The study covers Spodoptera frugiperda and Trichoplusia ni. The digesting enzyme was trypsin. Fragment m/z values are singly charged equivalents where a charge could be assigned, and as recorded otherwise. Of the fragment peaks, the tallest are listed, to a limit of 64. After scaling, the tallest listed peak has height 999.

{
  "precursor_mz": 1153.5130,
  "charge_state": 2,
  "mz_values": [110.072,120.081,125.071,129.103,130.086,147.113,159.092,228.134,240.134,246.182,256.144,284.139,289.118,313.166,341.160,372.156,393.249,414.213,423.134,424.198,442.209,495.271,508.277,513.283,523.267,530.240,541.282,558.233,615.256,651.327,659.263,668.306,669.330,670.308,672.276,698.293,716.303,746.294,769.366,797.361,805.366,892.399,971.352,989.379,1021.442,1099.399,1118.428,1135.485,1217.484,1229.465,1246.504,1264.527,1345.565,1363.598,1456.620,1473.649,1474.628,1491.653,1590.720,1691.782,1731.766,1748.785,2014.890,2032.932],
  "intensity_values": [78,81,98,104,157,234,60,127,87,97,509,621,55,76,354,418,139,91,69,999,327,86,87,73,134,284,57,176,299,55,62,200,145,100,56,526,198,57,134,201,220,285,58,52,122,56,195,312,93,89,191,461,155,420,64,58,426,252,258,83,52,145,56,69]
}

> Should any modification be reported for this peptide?
Yes, report cyclisation to pyroglutamate on the N-terminus and carbamidomethylation on C15.

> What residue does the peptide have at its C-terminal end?
That is lysine (K).

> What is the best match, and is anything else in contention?
[Gln->pyro-Glu]-QYPWGTVQVENESHC[Carbamidomethyl]DFVK
Reliability: 99%

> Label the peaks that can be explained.
147.113: y1 | 246.182: y2 | 393.249: y3 | 508.277: y4 | 668.306: y5 | 805.366: y6 | 892.399: y7 | 1021.442: y8 | 1135.485: y9 | 1264.527: y10 | 1363.598: y11 | 1491.653: y12 | 1590.720: y13 | 1691.782: y14 | 1748.785: y15 | 372.156: b3 | 558.233: b4 | 615.256: b5 | 716.303: b6 | 129.103: y1-18 | 130.086: y1-17 | 1473.649: y12-18 | 1474.628: y12-17 | 1731.766: y15-17 | 2014.890: y17-17 | 698.293: b6-18 | 797.361: b7-18 | 530.240: a4 | 228.134: VQ internal | 256.144: PW-28 internal | 284.139: PW internal | 341.160: PWG internal | 423.134: C[Carbamidomethyl]DF internal | 442.209: PWGT internal | 110.072: imm H | 120.081: imm F | 159.092: imm W

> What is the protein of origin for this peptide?
Septin (LOC118270886, A0A9R0EL75, Spodoptera frugiperda), residues 256 to 274 (shared; other genes: 3).